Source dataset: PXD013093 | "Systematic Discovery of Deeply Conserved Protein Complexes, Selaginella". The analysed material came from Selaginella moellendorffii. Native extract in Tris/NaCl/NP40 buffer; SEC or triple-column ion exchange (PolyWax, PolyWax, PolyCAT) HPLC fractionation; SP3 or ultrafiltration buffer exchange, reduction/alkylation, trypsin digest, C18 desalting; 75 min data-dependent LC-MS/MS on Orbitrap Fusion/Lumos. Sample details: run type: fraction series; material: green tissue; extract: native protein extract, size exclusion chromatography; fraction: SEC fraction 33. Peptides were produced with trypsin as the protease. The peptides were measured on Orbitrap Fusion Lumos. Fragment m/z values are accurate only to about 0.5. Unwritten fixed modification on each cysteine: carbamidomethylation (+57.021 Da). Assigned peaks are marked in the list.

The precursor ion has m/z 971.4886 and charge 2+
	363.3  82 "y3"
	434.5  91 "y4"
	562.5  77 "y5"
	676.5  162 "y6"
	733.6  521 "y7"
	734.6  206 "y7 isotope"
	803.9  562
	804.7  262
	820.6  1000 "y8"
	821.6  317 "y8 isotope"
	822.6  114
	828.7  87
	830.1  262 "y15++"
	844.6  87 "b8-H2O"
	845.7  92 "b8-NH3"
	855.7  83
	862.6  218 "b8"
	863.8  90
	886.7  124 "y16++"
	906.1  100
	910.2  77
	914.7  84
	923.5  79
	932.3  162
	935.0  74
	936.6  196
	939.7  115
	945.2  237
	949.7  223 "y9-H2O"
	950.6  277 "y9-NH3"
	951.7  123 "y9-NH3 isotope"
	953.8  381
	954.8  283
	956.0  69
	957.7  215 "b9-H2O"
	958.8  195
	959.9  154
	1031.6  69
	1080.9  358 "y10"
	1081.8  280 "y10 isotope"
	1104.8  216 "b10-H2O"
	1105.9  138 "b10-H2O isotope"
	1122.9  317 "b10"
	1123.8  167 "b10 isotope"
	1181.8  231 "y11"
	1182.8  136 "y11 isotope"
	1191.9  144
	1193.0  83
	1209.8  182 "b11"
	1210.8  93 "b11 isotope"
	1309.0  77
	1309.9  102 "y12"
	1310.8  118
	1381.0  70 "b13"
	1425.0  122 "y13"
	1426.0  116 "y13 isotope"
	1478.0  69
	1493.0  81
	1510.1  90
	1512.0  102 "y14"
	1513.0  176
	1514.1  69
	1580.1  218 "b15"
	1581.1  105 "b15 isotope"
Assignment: GLLFSDQTLFSGNQASTR
Est. probability: 0.99
PTMs: none
Elemental formula: C84H132N24O29
Theoretical neutral mass: 1940.9592 Da
Intensity explained: 62%
Bond coverage: 13 of 17
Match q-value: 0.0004
Residues whose order the peaks leave open: G1-L2, L9-F10, S16-R18